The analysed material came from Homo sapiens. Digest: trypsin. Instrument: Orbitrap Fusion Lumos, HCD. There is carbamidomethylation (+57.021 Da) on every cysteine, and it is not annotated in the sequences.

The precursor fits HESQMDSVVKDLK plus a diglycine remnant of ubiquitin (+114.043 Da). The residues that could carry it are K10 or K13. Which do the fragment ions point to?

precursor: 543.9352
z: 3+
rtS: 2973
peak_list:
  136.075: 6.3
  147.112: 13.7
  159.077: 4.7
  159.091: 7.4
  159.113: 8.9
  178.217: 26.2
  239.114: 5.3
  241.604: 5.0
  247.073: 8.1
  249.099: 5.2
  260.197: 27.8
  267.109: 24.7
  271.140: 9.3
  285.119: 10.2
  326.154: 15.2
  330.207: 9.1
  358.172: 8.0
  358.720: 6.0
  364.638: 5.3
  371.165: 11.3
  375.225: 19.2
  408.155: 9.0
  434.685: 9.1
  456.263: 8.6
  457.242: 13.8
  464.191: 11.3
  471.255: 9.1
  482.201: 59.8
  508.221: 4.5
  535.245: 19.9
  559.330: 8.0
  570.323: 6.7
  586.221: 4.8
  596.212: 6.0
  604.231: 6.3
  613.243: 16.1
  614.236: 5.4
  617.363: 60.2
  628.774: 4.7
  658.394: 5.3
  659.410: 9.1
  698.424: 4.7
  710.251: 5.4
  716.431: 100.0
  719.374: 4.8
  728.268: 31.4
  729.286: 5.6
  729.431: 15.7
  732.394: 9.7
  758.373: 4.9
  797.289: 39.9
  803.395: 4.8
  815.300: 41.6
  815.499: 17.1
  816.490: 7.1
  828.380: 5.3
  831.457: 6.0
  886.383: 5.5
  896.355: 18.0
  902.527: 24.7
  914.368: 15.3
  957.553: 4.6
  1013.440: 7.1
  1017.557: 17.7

y1 at 147.112, y2 at 260.197 and y3 at 375.225 can be matched with the modification on K10, but not with it on K13. The modification is placed on K10, which gives HESQMDSVVK(+114.04)DLK.

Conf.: 99%
What each peak is:
716.43 y5
617.36 y4
482.20 b4
815.30 b7
797.29 b7-H2O
728.27 b6
260.20 y2
267.11 b2
902.53 y7
375.23 y3
896.36 b8-H2O
1017.56 y8
815.50 y6
613.24 b5
914.37 b8
457.24 int VK(+114.04)D
147.11 y1
464.19 b4-H2O
471.26 int K(+114.04)DL
408.16 b7 2+
247.07 int MD
358.17 int K(+114.04)D
1013.44 b9
570.32 int VK(+114.04)DL
358.72 y5 2+
596.21 b5-NH3
710.25 b6-H2O
239.11 a2
364.64 b6 2+
249.10 b2-H2O
241.60 b4 2+
698.42 y5-H2O